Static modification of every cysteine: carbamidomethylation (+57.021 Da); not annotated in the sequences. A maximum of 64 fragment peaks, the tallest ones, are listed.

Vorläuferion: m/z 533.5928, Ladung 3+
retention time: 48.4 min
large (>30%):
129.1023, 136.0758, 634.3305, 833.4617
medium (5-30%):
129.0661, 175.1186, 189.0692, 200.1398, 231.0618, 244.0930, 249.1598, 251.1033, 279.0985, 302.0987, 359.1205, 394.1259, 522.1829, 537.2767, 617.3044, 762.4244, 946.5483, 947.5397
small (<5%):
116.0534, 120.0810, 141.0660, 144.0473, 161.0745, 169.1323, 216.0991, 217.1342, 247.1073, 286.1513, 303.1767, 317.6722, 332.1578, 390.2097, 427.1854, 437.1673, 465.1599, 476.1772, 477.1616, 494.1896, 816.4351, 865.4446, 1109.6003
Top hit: MGADDYIAKPFSQR
Confidence: almost certain, 99%
PTMs: none; Molecular formula: C70H107N19O22S; Calculated monoisotopic mass: 1597.7559 Da; Mass error: +0.4 ppm; Intensity explained: 80%; Cleavages seen: 10 of 13; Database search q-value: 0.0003; Precursor neutral mass: 1597.757 Da
Ions assigned: 120.0810 immonium F, 129.0661 GA internal, 136.0758 immonium Y, 161.0745 a2, 175.1186 y1, 189.0692 b2, 200.1398 AK internal, 216.0991 SQ internal, 231.0618 DD internal, 244.0930 GAD internal, 251.1033 DY-CO internal, 279.0985 DY internal, 286.1513 y2-NH3, 302.0987 ADD internal, 303.1767 y2, 317.6722 y5++, 332.1578 PFS internal, 359.1205 GADD internal, 390.2097 y3, 394.1259 DDY internal, 465.1599 ADDY internal, 537.2767 y4, 617.3044 y5-NH3, 634.3305 y5, 762.4244 y6, 816.4351 y7-NH3, 833.4617 y7, 946.5483 y8, 1109.6003 y9

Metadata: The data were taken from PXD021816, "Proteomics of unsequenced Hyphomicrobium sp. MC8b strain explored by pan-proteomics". In terms of species, the sample is from Hyphomicrobium sp. MC8b. Sample conditions: strain: MC8b; material: cells; medium: mineral minimal medium; time: exponential phase; genome: PRJEB40967. The sample was digested using trypsin. Instrument | Q Exactive HF.